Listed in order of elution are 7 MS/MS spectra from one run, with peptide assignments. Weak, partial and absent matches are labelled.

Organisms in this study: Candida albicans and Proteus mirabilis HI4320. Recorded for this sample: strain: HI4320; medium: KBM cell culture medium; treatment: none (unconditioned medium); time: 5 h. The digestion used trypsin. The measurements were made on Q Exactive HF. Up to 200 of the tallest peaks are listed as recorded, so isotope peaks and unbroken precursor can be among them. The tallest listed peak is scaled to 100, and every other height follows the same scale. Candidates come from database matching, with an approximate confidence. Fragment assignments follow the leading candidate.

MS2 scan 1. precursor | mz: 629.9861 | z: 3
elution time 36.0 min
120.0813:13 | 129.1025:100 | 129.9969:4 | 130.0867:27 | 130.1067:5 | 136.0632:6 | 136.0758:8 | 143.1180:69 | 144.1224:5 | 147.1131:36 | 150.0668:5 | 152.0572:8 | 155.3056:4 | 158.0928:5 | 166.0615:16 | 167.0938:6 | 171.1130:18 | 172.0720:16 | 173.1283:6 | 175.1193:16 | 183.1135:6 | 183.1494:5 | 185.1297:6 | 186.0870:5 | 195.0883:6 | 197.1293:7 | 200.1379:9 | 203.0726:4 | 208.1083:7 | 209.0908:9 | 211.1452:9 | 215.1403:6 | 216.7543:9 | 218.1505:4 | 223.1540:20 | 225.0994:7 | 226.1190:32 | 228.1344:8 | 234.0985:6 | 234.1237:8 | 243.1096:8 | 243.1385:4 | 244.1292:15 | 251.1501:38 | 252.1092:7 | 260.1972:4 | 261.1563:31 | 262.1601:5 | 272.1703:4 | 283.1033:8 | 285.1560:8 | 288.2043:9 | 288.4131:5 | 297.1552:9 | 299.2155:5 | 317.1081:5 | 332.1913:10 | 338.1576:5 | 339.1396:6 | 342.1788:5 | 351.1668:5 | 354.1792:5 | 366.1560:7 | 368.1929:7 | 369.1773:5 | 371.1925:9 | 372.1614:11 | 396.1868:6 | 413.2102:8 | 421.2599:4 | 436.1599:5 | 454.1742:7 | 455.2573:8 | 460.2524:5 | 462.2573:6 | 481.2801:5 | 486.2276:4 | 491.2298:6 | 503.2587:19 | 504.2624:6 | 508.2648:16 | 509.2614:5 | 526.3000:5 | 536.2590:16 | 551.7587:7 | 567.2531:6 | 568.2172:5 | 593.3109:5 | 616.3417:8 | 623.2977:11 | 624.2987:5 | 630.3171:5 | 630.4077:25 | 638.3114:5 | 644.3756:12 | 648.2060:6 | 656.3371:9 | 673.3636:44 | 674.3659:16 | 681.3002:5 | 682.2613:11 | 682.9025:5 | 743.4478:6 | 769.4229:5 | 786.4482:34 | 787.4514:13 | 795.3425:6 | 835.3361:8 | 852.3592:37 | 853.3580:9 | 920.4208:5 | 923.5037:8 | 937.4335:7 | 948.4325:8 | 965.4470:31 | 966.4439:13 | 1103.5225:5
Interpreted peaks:
147.1131: y(1) +K
261.1563: y(2) +N
332.1913: y(3) +A
503.2587: y(5) +GN
616.3417: y(6) +L
673.3636: y(7) +G
786.4482: y(8) +L
923.5037: y(9) +H
462.2573: y(9)^2+
171.1130: b(2) +GL
285.1560: b(3) +N
342.1788: b(4) +G
536.2590: b(6) +GH
852.3592: b(10)
965.4470: b(11) +I
551.7587: b(12)^2+ +H
129.1025: y(1)-H2O
130.0867: y(1)-NH3
244.1292: y(2)-NH3
486.2276: y(5)-NH3
656.3371: y(7)-NH3
769.4229: y(8)-NH3
835.3361: b(10)-NH3
143.1180: a(2)
508.2648: a(6)
158.0928: internal NA-CO
167.0938: internal GH-CO
172.0720: internal NG
186.0870: internal NA
195.0883: internal GH
200.1379: internal LN-CO
223.1540: internal IH-CO
225.0994: internal HS
228.1344: internal LN
243.1096: internal GNA
251.1501: internal IH
252.1092: internal GGH
317.1081: internal SGGD
339.1396: internal GGHS
421.2599: internal IHLG
130.1067: y(1)-H2O isotope
144.1224: a(2) isotope
262.1601: y(2) isotope
504.2624: y(5) isotope
674.3659: y(7) isotope
787.4514: y(8) isotope
853.3580: b(10) isotope
966.4439: b(11) isotope
Best match: GLNGGHSGGDIHLGLGNANK (99%)
Mods: none
Mass error: +0.9 ppm
Intensity explained: 61%
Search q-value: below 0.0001
Neutral mass: 1886.936 Da

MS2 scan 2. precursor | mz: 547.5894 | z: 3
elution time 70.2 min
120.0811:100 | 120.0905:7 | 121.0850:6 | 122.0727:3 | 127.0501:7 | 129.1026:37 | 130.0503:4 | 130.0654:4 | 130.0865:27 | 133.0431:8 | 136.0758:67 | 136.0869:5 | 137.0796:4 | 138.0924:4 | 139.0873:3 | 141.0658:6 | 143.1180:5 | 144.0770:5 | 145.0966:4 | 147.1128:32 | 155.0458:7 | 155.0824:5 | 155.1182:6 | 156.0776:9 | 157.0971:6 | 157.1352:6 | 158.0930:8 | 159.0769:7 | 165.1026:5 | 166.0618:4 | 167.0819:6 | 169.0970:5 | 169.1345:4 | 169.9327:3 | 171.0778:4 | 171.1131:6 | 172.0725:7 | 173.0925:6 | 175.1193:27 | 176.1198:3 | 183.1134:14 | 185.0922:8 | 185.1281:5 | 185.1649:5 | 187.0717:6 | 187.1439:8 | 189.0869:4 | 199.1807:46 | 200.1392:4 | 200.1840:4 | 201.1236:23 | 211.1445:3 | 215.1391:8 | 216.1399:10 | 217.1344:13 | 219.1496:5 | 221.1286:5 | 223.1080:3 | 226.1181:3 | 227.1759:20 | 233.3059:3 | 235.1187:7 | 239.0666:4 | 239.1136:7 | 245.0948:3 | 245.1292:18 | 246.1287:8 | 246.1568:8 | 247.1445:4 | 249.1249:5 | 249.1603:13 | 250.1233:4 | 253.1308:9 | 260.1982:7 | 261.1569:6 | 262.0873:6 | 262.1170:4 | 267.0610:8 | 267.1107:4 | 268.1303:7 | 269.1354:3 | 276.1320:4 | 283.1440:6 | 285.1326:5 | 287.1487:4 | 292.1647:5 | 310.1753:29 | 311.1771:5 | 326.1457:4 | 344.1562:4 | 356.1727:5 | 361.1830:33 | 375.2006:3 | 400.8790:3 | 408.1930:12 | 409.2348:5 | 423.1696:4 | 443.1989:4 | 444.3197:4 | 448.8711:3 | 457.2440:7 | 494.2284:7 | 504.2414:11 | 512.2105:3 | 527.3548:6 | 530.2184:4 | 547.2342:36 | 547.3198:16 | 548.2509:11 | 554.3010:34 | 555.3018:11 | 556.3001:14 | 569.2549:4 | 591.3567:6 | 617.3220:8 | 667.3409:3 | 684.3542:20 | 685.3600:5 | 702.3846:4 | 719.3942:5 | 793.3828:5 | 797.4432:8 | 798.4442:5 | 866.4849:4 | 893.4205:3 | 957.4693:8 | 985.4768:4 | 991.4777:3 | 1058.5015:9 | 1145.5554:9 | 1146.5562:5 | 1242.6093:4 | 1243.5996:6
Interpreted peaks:
147.1128: y(1) +K
310.1753: y(2) +Y
457.2440: y(3) +F
554.3010: y(4) +P
985.4768: y(8)
172.0725: b(2) +NG
129.1026: y(1)-H2O
130.0865: y(1)-NH3
292.1647: y(2)-H2O
155.0458: b(2)-NH3
144.0770: a(2)
356.1727: internal AFH
408.1930: internal PFY
120.0811: imm(F)
133.0431: imm(C(cam))
136.0758: imm(Y)
121.0850: imm(F) isotope
137.0796: imm(Y) isotope
311.1771: y(2) isotope
555.3018: y(4) isotope
Best match: NGEAFHTGC[+57.0215]IPFYK (90%)
Mods: carbamidomethylation on C9
Mass error: +0.6 ppm
Intensity explained: 33%
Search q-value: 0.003
Neutral mass: 1639.746 Da

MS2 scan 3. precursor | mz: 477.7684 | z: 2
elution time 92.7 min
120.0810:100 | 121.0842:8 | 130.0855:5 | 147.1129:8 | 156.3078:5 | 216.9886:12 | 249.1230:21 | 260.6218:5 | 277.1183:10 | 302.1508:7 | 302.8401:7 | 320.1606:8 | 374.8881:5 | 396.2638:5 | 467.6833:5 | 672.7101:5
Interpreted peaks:
147.1129: y(1) +K
277.1183: b(2) +FE
130.0855: y(1)-NH3
249.1230: a(2)
302.1508: internal FAT-H2O
320.1606: internal FAT
120.0810: imm(F)
121.0842: imm(F) isotope
Best match: FEFATLVK (85%)
Mods: none
Mass error: +0.0 ppm
Intensity explained: 77%
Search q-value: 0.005
Neutral mass: 953.522 Da

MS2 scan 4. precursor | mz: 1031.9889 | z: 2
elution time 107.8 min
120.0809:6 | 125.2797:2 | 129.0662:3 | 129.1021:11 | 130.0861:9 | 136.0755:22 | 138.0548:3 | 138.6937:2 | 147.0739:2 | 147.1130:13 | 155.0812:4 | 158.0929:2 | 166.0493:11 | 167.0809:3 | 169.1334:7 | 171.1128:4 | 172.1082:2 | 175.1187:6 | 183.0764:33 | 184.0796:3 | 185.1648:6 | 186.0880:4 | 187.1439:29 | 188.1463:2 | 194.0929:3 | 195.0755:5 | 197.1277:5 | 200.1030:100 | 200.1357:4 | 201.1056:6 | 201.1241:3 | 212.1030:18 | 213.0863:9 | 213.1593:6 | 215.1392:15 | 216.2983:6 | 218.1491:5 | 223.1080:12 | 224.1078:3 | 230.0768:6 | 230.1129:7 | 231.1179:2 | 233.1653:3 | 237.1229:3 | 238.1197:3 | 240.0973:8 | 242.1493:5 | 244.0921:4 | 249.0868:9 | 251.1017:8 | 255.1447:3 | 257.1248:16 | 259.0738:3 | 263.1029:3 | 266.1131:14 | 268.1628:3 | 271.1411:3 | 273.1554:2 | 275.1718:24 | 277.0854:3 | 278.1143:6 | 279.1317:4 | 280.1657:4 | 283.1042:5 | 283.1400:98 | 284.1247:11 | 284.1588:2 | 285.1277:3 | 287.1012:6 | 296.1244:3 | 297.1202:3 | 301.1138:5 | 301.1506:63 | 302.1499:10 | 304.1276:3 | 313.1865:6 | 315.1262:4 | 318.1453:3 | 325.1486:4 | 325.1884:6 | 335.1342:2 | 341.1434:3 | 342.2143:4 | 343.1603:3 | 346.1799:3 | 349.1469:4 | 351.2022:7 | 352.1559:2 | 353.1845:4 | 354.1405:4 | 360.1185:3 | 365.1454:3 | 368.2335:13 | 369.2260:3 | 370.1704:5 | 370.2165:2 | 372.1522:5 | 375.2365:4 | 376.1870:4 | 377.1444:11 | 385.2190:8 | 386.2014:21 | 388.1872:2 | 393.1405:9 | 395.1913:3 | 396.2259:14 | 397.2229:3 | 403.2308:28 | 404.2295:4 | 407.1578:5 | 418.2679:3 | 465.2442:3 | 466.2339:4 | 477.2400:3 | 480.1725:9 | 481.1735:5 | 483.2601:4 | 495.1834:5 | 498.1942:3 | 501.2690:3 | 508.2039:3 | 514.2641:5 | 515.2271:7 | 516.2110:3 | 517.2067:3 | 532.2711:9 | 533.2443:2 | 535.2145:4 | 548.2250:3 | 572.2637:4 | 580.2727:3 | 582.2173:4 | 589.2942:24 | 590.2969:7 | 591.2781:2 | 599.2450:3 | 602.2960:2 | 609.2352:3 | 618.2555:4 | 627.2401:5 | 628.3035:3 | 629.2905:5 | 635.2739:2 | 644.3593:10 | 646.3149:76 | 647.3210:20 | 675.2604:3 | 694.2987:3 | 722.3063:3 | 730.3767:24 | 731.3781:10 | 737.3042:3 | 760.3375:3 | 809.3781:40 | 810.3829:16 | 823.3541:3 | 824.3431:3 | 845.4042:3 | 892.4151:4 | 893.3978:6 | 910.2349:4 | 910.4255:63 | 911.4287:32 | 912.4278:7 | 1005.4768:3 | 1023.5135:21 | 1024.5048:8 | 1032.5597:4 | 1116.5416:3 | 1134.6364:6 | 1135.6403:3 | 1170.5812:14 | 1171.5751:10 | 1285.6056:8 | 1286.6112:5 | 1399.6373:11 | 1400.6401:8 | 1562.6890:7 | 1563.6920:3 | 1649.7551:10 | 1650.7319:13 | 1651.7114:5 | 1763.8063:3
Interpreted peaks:
147.1130: y(1) +K
218.1491: y(2) +A
275.1718: y(3) +G
403.2308: y(4) +Q
532.2711: y(5) +E
589.2942: y(6) +G
646.3149: y(7) +G
809.3781: y(8) +Y
910.4255: y(9) +T
1023.5135: y(10) +I
1170.5812: y(11) +F
1285.6056: y(12) +D
1399.6373: y(13) +N
1649.7551: y(15) +SY
200.1030: b(2) +AQ
301.1506: b(3) +T
501.2690: b(5) +IS
893.3978: b(8) +YND
129.1021: y(1)-H2O
130.0861: y(1)-NH3
201.1241: y(2)-NH3
385.2190: y(4)-H2O
386.2014: y(4)-NH3
514.2641: y(5)-H2O
572.2637: y(6)-NH3
628.3035: y(7)-H2O
629.2905: y(7)-NH3
892.4151: y(9)-H2O
183.0764: b(2)-NH3
283.1400: b(3)-H2O
284.1247: b(3)-NH3
396.2259: b(4)-H2O
483.2601: b(5)-H2O
172.1082: a(2)
273.1554: a(3)
129.0662: internal GA
158.0929: internal QG-CO
186.0880: internal QG
187.1439: internal TI-CO
197.1277: internal TI-H2O
212.1030: internal QT-H2O
215.1392: internal TI
223.1080: internal SY-CO
230.0768: internal ND
230.1129: internal QT
244.0921: internal GGE
251.1017: internal SY
257.1248: internal QGA
263.1029: internal DF
278.1143: internal YN
365.1454: internal SYN
372.1522: internal GGEQ
376.1870: internal DFI
377.1444: internal NDF
393.1405: internal YND
407.1578: internal YGGE
480.1725: internal SYND
120.0809: imm(F)
136.0755: imm(Y)
184.0796: b(2)-NH3 isotope
188.1463: internal TI-CO isotope
201.1056: b(2) isotope
231.1179: internal QT isotope
285.1277: b(3)-NH3 isotope
481.1735: internal SYND isotope
590.2969: y(6) isotope
647.3210: y(7) isotope
810.3829: y(8) isotope
911.4287: y(9) isotope
912.4278: y(9) 2nd isotope
1171.5751: y(11) isotope
1286.6112: y(12) isotope
1400.6401: y(13) isotope
Best match: AQTISYNDFITYGGEQGAK (99%)
Mods: none
Mass error: -0.5 ppm
Intensity explained: 69%
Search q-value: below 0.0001
Neutral mass: 2061.963 Da

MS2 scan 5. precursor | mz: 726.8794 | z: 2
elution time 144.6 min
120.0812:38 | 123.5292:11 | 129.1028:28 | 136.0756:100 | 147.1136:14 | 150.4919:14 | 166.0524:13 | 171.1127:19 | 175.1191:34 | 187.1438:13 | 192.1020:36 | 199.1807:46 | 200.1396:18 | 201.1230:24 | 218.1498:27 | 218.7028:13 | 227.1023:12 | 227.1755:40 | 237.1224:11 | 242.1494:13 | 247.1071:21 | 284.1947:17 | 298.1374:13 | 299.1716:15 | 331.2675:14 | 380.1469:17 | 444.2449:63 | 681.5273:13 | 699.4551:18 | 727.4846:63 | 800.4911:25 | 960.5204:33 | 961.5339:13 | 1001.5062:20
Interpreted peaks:
175.1191: y(1) +R
699.4551: y(7)
800.4911: y(8) +T
960.5204: y(9) +C[+57.0215]
380.1469: b(3) +YTD
247.1071: b(2)-H2O
237.1224: a(2)
242.1494: internal IAG
136.0756: imm(Y)
Best match: YTDIC[+57.0215]TAIAGLVR (90%)
Mods: carbamidomethylation on C5
Mass error: -0.0 ppm
Intensity explained: 31%
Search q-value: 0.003
Neutral mass: 1451.744 Da

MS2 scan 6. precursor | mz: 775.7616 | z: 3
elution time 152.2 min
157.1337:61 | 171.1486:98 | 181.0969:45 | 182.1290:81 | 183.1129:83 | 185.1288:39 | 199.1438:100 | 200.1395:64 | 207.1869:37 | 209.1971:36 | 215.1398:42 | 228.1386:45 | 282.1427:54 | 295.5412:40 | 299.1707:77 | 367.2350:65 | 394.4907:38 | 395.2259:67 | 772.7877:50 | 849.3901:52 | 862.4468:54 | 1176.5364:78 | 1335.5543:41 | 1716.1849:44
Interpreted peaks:
849.3901: y(6)
1176.5364: y(9) +AQQ
228.1386: b(2) +QV
299.1707: b(3) +A
282.1427: b(3)-NH3
395.2259: b(4)-NH3
200.1395: a(2)
Best match: QVAILVPTTLLAQQHFENFR (60%)
Neutral mass: 2324.263 Da

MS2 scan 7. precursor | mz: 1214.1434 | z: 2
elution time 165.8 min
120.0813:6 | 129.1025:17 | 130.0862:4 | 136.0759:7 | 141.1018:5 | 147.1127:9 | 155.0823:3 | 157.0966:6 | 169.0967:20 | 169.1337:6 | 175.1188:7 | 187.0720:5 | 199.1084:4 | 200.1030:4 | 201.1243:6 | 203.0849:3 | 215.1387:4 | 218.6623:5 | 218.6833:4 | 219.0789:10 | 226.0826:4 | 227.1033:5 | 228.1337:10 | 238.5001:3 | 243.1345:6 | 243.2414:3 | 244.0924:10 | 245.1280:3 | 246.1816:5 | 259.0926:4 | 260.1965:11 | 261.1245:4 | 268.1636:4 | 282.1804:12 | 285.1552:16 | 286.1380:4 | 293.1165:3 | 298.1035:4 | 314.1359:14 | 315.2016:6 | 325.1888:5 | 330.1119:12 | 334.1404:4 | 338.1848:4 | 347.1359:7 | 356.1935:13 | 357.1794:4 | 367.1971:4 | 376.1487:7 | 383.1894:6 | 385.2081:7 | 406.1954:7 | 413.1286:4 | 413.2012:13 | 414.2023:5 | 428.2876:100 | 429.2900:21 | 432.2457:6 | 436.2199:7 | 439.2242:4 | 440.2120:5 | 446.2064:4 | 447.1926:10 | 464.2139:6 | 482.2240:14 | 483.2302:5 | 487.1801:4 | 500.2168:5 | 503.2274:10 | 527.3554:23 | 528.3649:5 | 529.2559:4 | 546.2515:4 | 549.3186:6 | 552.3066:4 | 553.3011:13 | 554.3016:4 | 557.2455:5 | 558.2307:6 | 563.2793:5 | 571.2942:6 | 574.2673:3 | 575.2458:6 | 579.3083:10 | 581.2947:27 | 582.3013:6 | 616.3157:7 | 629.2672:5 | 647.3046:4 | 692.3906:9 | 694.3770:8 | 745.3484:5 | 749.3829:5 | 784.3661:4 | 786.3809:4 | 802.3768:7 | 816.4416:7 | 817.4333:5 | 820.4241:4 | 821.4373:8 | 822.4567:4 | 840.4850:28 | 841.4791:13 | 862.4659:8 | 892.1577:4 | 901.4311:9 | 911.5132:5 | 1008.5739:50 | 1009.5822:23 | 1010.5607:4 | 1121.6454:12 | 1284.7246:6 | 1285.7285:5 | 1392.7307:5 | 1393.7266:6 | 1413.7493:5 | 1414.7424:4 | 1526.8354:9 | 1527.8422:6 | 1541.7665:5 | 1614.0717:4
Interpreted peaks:
147.1127: y(1) +K
260.1965: y(2) +I
428.2876: y(4) +PA
527.3554: y(5) +V
840.4850: y(8) +PTD
911.5132: y(9) +A
1008.5739: y(10) +P
1121.6454: y(11) +L
1284.7246: y(12) +Y
1413.7493: y(13) +E
1526.8354: y(14) +I
157.0966: b(2) +GV
285.1552: b(3) +Q
356.1935: b(4) +A
503.2274: b(5) +M[+15.9949]
616.3157: b(6) +L
802.3768: b(8) +DA
901.4311: b(9) +V
130.0862: y(1)-NH3
822.4567: y(8)-H2O
338.1848: b(4)-H2O
784.3661: b(8)-H2O
129.1025: a(2)
141.1018: internal PA-CO
169.0967: internal PA
187.0720: internal DA
199.1084: internal PT
200.1030: internal QA
215.1387: internal IE-CO
219.0789: internal AM[+15.9949]
228.1337: internal VQ
243.1345: internal IE
261.1245: internal M[+15.9949]L
268.1636: internal VPA
282.1804: internal LPA
286.1380: internal DAV
314.1359: internal PTD
347.1359: internal QAM[+15.9949]
367.1971: internal PAPT
383.1894: internal DVPA
406.1954: internal IEY
413.2012: internal PTDV
446.2064: internal VQAM[+15.9949]
447.1926: internal AM[+15.9949]LD
482.2240: internal PAPTD
581.2947: internal PAPTDV
136.0759: imm(Y)
414.2023: internal PTDV isotope
429.2900: y(4) isotope
483.2302: internal PAPTD isotope
582.3013: internal PAPTDV isotope
1009.5822: y(10) isotope
1285.7285: y(12) isotope
1414.7424: y(13) isotope
1527.8422: y(14) isotope
Best match: GVQAM[+15.9949]LDAVIEYLPAPTDVPAIK (99%)
Mods: oxidation on M5
Mass error: -1.8 ppm
Intensity explained: 64%
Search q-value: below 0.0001
Neutral mass: 2426.272 Da